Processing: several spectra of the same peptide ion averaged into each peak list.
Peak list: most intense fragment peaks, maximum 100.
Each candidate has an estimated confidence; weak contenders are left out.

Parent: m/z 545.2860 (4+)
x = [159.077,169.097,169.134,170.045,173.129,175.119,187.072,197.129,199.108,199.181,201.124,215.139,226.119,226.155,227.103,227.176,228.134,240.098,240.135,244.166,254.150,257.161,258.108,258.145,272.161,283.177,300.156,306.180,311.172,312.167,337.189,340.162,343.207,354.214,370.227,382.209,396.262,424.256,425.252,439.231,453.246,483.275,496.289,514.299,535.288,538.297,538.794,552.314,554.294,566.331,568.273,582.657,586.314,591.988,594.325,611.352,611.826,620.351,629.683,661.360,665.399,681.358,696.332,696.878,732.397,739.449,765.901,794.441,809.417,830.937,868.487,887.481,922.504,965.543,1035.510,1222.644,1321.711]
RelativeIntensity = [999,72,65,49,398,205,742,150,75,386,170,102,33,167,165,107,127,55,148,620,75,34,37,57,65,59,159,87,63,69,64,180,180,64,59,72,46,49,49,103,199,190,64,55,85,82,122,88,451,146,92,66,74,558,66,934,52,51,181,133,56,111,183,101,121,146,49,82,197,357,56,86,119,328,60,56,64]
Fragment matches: [(159.077, "a2"), (169.097, "int. PA"), (187.072, "b2"), (199.108, "int. PE-CO"), (199.181, "int. IL-CO"), (226.119, "int. QP"), (226.155, "y2-H2O"), (227.103, "int. PE"), (227.176, "int. IL"), (228.134, "int. LGG"), (240.098, "int. EQ-H2O"), (240.135, "int. PAA"), (244.166, "y2"), (258.108, "int. EQ"), (258.145, "int. EK"), (272.161, "a3"), (300.156, "b3"), (306.180, "y6 2+"), (354.214, "y3-H2O"), (370.227, "y7 2+"), (425.252, "y4-H2O"), (483.275, "y9 2+"), (514.299, "y5"), (538.297, "y10-H2O 2+"), (538.794, "y10-NH3 2+"), (594.325, "y6-NH3"), (611.352, "y6"), (611.826, "y11 2+"), (661.360, "y12 2+"), (696.878, "y13 2+"), (732.397, "y14 2+"), (739.449, "y7"), (868.487, "y8"), (965.543, "y9"), (1222.644, "y11"), (1321.711, "y12")]
Proposed peptides:
#1 GEILGGM[+57.0215]AAVEQPEKPAAQPK	very strong, 99%
Modified residues: carbamidomethylation on M7
Backbone bonds with an ion: 12 of 20
Source protein: Small ribosomal subunit protein uS3 (rpsC, P0A7V3)
Protein positions: 205-225
Protein's organism: Escherichia coli

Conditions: Source organism: Escherichia coli. How were the ions fragmented? By HCD.